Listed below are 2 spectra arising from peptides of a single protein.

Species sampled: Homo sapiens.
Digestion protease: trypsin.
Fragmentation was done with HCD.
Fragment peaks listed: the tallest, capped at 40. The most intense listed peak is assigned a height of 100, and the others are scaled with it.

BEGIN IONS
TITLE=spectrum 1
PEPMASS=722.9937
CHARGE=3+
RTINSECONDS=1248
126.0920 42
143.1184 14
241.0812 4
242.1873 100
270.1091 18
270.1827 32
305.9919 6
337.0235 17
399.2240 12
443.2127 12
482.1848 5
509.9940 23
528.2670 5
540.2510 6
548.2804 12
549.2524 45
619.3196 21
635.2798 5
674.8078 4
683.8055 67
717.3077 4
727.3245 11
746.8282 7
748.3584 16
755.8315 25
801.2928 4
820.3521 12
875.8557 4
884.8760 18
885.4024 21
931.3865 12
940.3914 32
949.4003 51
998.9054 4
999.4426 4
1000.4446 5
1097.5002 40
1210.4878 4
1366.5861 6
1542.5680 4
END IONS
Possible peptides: {"[Acetyl]-KVEEEGSPGDPDHEASTQGR": 0.95}
Ion assignments:
m/z 143.1184: a1
m/z 242.1873: a2
m/z 270.1091: int. PGD
m/z 270.1827: b2
m/z 399.2240: b3
m/z 443.2127: y8²⁺
m/z 528.2670: b4
m/z 540.2510: y10-H2O²⁺
m/z 548.2804: y5
m/z 549.2524: y10²⁺
m/z 619.3196: y6
m/z 635.2798: y12²⁺
m/z 674.8078: y13-H2O²⁺
m/z 683.8055: y13²⁺
m/z 717.3077: parent-NH3³⁺
m/z 727.3245: y14²⁺
m/z 746.8282: y15-H2O²⁺
m/z 748.3584: y7
m/z 755.8315: y15²⁺
m/z 820.3521: y16²⁺
m/z 875.8557: y17-H2O²⁺
m/z 884.8760: y17²⁺
m/z 940.3914: y18-H2O²⁺
m/z 949.4003: y18²⁺
m/z 1000.4446: y9
m/z 1097.5002: y10
m/z 1366.5861: y13

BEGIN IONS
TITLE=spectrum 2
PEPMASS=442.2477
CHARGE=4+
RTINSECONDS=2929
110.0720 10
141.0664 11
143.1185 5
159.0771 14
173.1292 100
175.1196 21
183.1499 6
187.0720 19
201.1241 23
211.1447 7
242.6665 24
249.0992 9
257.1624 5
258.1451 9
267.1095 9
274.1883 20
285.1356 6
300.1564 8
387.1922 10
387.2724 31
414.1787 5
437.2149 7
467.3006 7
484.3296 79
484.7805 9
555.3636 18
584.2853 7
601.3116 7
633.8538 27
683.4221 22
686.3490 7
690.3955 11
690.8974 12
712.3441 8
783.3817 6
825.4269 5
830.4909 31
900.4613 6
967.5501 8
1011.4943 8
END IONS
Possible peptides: {"SLGELGLEHFQAPLVR": 0.99}
Ion assignments:
m/z 110.0720: Imm-H
m/z 159.0771: int. GE-CO
m/z 173.1292: a2
m/z 175.1196: y1
m/z 183.1499: int. PL-CO
m/z 187.0720: int. GE
m/z 201.1241: b2
m/z 211.1447: int. PL
m/z 242.6665: y4²⁺
m/z 249.0992: int. EH-H2O
m/z 257.1624: y2-NH3
m/z 258.1451: b3
m/z 267.1095: int. EH
m/z 274.1883: y2
m/z 285.1356: int. HF
m/z 300.1564: int. LGE
m/z 387.1922: b4
m/z 387.2724: y3
m/z 414.1787: int. EHF
m/z 437.2149: int. GLEH
m/z 467.3006: y4-NH3
m/z 484.3296: y4
m/z 555.3636: y5
m/z 633.8538: y11²⁺
m/z 683.4221: y6
m/z 690.3955: y12²⁺
m/z 690.8974: y12²⁺ M+1
m/z 830.4909: y7
m/z 967.5501: y8

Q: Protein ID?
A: Opioid growth factor receptor (OGFR, Q9NZT2).

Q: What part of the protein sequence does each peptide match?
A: SLGELGLEHFQAPLVR (219-234), KVEEEGSPGDPDHEASTQGR (309-328).

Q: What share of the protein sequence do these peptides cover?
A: covered=36; length=677 residues; coverage=5%